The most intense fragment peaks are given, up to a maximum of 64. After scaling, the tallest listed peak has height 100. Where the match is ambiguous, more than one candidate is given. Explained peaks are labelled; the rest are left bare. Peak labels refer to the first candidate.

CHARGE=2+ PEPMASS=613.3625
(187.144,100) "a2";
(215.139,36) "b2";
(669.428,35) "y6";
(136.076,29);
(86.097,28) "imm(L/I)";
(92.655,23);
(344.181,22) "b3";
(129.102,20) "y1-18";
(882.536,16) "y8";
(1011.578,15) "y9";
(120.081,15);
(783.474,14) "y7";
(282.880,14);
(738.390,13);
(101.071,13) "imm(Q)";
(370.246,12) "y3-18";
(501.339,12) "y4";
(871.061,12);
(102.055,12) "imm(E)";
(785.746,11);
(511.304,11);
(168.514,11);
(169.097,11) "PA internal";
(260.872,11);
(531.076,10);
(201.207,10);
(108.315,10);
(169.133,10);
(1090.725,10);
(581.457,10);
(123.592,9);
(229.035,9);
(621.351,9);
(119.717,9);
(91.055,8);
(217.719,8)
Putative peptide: TLEVNPAIQLK
Probability: 99%
Formula: C55H96N14O17; Monoisotopic mass: 1224.7078 Da; Backbone bonds with an ion: 5 of 10; Protein's organism: Sparus aurata; Precursor neutral mass: 1224.710 Da

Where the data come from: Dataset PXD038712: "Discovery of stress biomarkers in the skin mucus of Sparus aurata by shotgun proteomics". The analysed material came from Sparus aurata. Sample details: material: skin mucus; treatment: hypoxia. Proteolytic enzyme: trypsin. MS/MS acquired on Q Exactive.